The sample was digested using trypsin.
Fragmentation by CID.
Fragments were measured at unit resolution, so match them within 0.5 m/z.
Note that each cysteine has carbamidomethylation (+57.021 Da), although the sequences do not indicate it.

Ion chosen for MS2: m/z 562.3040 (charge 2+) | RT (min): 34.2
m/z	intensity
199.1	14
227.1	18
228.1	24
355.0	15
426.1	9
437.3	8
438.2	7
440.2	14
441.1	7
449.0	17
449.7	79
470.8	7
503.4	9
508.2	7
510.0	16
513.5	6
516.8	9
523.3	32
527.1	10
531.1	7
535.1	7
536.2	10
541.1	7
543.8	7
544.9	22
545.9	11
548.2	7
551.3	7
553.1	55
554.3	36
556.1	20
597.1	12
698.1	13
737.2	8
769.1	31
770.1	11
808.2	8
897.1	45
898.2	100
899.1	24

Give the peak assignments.
y4 (510.0); y5 (597.1); y6 (698.1); y7 (769.1); y8 (897.1); y8++ (449.0); b2 (227.1); b3 (355.0); b4 (426.1); b5 (527.1); y8-H2O++ (440.2); a2 (199.1); parent-H2O++ (553.1); y7 13C (770.1)

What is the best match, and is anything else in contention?
#1 IIQATSFESK, probability 99%

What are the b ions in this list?
b2, b3, b4 and b5.

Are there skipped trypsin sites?
Zero.